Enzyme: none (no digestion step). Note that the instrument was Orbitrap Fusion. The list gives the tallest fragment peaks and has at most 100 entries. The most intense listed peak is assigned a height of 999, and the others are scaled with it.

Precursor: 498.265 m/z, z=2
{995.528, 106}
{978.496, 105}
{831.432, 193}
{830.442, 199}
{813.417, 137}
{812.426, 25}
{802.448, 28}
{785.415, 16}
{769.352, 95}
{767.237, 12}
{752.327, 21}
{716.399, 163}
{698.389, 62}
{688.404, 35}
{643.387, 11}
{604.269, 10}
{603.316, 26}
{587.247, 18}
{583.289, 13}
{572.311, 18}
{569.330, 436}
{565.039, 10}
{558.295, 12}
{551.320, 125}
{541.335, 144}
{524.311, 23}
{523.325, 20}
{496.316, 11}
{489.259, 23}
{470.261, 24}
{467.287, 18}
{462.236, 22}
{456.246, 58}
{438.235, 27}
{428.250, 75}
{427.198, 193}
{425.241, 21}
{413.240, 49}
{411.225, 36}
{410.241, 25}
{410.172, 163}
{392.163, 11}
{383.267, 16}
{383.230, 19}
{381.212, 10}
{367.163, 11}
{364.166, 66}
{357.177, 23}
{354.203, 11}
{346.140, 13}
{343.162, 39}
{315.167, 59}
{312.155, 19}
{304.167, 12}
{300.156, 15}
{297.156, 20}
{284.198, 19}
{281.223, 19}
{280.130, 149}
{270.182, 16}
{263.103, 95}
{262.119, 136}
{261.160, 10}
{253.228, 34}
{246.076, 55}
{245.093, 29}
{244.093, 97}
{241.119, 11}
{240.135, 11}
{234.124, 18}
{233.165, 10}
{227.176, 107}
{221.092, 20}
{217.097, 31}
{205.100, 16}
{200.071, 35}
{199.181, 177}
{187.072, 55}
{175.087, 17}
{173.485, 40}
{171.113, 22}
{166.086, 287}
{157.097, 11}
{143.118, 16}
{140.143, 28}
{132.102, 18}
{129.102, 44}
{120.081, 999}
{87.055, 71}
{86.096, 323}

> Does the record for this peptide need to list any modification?
None to report.

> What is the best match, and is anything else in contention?
LLGEGVFNF
Reliability: confident, 99%

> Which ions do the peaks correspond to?
86.096 imm L/I | 87.055 imm N | 120.081 imm F | 129.102 int(GV-CO) | 143.118 int(LG-CO) | 157.097 int(GV) | 166.086 y(1)+ | 171.113 int(LG) | 187.072 int(GE) | 199.181 a(2)+ | 227.176 b(2)+ | 244.093 int(GEG) | 262.119 y(2)-H2O+ | 263.103 y(2)-NH3+ | 280.130 y(2)+ | 284.198 b(3)+ | 300.156 int(LGE) | 304.167 int(GVF) | 343.162 int(GEGV) | 357.177 int(LGEG) | 410.172 y(3)-NH3+ | 413.240 b(4)+ | 427.198 y(3)+ | 470.261 b(5)+ | 489.259 prec-H2O++ | 541.335 a(6)+ | 551.320 b(6)-H2O+ | 569.330 b(6)+ | 583.289 y(5)+ | 688.404 a(7)+ | 698.389 b(7)-H2O+ | 716.399 b(7)+ | 752.327 y(7)-NH3+ | 769.352 y(7)+ | 802.448 a(8)+ | 812.426 b(8)-H2O+ | 813.417 b(8)-NH3+ | 830.442 b(8)+ | 995.528 prec+

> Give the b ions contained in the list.
b2, b3, b4, b5, b6, b7 and b8.

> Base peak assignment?
m/z 120.081 represents imm F, namely the immonium ion of phenylalanine.

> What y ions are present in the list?
y1, y2, y3, y5 and y7.